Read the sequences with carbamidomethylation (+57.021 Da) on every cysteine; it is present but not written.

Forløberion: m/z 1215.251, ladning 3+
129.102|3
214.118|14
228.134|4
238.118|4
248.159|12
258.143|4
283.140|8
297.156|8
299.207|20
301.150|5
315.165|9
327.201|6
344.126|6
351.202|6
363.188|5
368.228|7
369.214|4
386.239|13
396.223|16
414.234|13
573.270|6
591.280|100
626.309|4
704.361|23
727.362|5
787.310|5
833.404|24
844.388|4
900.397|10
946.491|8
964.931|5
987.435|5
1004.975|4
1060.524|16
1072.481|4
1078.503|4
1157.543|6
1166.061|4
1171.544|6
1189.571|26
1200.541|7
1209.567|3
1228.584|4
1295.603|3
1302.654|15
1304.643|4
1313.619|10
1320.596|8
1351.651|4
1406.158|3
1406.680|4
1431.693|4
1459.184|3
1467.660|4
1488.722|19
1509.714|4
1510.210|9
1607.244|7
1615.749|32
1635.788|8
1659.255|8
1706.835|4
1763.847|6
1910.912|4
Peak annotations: [(129.102, "a2"), (214.118, "b3"), (228.134, "int(NI)"), (248.159, "y2"), (258.143, "int(KE)"), (299.207, "a4"), (315.165, "int(GGLS)"), (327.201, "b4"), (344.126, "int(PMD)"), (363.188, "y3"), (386.239, "a5"), (396.223, "b5-H2O"), (414.234, "b5"), (573.270, "y5-H2O"), (591.280, "y5"), (626.309, "b7"), (704.361, "y6"), (727.362, "b8"), (833.404, "y7"), (946.491, "y8"), (1004.975, "b19 2+"), (1060.524, "y9"), (1072.481, "b11"), (1078.503, "b20 2+"), (1157.543, "y20-NH3 2+"), (1166.061, "y20 2+"), (1171.544, "b22 2+"), (1189.571, "y10"), (1200.541, "b12"), (1209.567, "parent-NH3 3+"), (1295.603, "b13-H2O"), (1302.654, "y11"), (1313.619, "b13"), (1406.158, "b26 2+"), (1406.680, "y24-H2O 2+"), (1431.693, "y12"), (1459.184, "y25 2+"), (1488.722, "y13"), (1509.714, "y26 2+"), (1510.210, "y26 2+ 13C"), (1607.244, "y28-NH3 2+"), (1615.749, "y28 2+"), (1635.788, "y14"), (1659.255, "y29 2+"), (1706.835, "y15"), (1763.847, "y16"), (1910.912, "y17")]
Matches: {"VGGLSPDTSEEQIKEYFGAFGEIENIELPMDTK": "99%"}
Modified residues: none
Cleavages seen: 23 of 32
Protein match: Heterogeneous nuclear ribonucleoprotein D-like (HNRNPDL, O14979)
Location: 237-269
Protein's organism: Homo sapiens
Observed mass: 3642.731 Da
Order not fixed by the main ion series: V1-G3, P6-D7, S9-E11, K14-Y16, P29-M30, T32-K33

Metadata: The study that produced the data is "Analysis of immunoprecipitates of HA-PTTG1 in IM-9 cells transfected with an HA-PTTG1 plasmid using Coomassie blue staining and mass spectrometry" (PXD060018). organism=Homo sapiens. Anti-HA immunoprecipitation from IM-9 cells transfected with HA-PTTG1; SDS-PAGE, Coomassie-stained bands excised, alkylated, trypsin-digested; nano-LC-MS/MS on LTQ Orbitrap with 1100 HPLC. The sample: strain: IM-9; material: cells; genotype: overexpression of HA-PTTG1; treatment: anti-HA immunoprecipitation (bait HA-PTTG1); extract: anti-HA agarose immunoprecipitate, SDS-PAGE gel bands. Proteins were subjected to digestion with trypsin. The measurements used LTQ Orbitrap as the mass spectrometer and HCD for fragmentation.